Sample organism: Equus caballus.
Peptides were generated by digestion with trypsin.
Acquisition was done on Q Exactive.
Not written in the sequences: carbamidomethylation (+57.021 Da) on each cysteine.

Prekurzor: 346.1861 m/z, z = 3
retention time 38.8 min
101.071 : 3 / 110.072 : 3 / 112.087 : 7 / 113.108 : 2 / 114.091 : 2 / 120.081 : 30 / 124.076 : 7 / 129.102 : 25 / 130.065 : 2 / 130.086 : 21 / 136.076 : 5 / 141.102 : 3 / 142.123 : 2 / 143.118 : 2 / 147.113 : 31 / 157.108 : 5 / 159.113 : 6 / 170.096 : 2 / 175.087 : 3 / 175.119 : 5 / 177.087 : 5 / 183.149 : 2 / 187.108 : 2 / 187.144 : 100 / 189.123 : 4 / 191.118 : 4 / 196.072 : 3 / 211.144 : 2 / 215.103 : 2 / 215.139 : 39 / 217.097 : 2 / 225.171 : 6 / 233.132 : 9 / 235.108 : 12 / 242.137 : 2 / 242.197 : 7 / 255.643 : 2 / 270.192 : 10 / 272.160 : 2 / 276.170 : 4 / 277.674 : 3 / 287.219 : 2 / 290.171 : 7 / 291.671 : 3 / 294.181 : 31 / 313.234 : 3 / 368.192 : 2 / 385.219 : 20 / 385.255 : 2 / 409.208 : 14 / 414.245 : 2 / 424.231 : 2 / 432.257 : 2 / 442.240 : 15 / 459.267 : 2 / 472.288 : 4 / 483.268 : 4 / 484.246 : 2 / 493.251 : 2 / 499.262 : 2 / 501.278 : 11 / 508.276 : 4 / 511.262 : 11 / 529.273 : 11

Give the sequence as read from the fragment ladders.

The neutral mass is 1035.536 Da for the 3+ precursor at m/z 346.1861.

y ladder (C-terminus first), start = water + proton (19.018):
y1 147.113: +128.095 = K
y2 294.181: +147.068 = F
y3 409.208: +115.027 = D
y4 508.276: +99.068 = V
Last y ion to whole peptide (MH+): 528.27 = a gap that this step does not resolve

b series (read from the N-terminus; start 1.007, a proton):
b2 270.192: +269.185 = maybe L/I + R; order not shown
b3 385.219: +115.027 = D
b4 442.240: +57.021 = G
b5 529.273: +87.033 = S

These singly charged ions give only part of the sequence: <gap 269.185>DGSVDFK.

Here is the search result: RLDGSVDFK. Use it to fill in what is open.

RL accounts for the 269.185 gap (calc. 269.185).
Calculated mass 1035.535 Da; observed 1035.536 Da.

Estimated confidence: confident, 99%
Fragment matches: y1 at 147.113, y2 at 294.181, y3 at 409.208, y4 at 508.276, b2 at 270.192, b3 at 385.219, b4 at 442.240, b5 at 529.273, y1-H2O at 129.102, y1-NH3 at 130.086, y2-H2O at 276.170, b3-NH3 at 368.192, b4-H2O at 424.231, b5-H2O at 511.262, a2 at 242.197, a4 at 414.245, a5 at 501.278, imm. R-NH3 at 112.087, imm. F at 120.081